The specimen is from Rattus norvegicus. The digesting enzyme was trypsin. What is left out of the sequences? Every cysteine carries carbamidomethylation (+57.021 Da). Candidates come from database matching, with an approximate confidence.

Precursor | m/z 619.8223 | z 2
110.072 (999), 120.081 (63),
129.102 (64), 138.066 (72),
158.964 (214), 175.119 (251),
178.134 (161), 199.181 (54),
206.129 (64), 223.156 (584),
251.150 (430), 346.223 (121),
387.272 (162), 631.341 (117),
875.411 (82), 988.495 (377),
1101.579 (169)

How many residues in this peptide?
10 residues.

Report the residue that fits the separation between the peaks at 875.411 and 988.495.
The gap equals 113.084 and corresponds to leucine or isoleucine (L/I), which has a residue mass of 113.084.

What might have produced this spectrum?
HLIEDQ[+0.9840]DVLR
Assignment confidence: 95%

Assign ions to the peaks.
y1	175.119
y3	387.272
y5	631.341
y7	875.411
y8	988.495
y9	1101.579
b2	251.150
b3-H2O	346.223
a2	223.156
immonium H	110.072

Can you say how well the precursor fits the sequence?
A theoretical m/z of 619.8224 puts the error at -0.2 ppm.